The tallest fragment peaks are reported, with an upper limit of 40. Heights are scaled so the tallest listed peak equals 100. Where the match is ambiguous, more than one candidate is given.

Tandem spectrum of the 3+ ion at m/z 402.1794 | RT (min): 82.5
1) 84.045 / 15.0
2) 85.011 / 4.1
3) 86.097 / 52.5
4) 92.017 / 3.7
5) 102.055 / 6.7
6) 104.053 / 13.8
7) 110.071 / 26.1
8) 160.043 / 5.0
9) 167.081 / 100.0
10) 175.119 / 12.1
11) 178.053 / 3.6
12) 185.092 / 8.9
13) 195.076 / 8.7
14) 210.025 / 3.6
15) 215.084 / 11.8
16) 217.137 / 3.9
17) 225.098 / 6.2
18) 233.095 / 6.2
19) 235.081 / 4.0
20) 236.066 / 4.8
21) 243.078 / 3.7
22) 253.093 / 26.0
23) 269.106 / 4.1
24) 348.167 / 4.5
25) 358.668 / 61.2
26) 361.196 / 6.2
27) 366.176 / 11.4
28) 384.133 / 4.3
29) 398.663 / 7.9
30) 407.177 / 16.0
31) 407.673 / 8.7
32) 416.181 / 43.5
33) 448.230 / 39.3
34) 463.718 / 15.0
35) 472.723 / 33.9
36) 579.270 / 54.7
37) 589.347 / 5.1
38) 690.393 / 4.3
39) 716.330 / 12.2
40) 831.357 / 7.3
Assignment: EMLDHMSWR
Chance of being right: 99%
Alternative assignments: n/a
Modifications: none; Formula: C51H77N15O15S2; Matched intensity: 71%; Cleavages seen: 7 of 8; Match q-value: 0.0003; Measured neutral mass: 1203.516 Da; Order not fixed by the main ion series: E1-M2
Peak annotations: y_5^2 358.668 | y_4 579.270 | imm L/I 86.097 | y_6^2 416.181 | y_3 448.230 | y_7^2 472.723 | imm H 110.071 | internal DH 253.093 | y_6-H2O^2 407.177 | y_7-H2O^2 463.718 | imm E-H2O 84.045 | imm M 104.053 | y_5 716.330 | y_1 175.119 | internal LDH 366.176 | y_6 831.357 | a_1 102.055 | a_2 233.095 | internal DH-CO 225.098 | y_2 361.196 | internal DHM 384.133 | internal HM 269.106 | b_2-H2O 243.078

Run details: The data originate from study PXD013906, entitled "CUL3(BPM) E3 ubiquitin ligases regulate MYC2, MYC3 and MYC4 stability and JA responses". Sampled organism(s): Arabidopsis thaliana. Cleaved with trypsin. The peptides were measured on Q Exactive.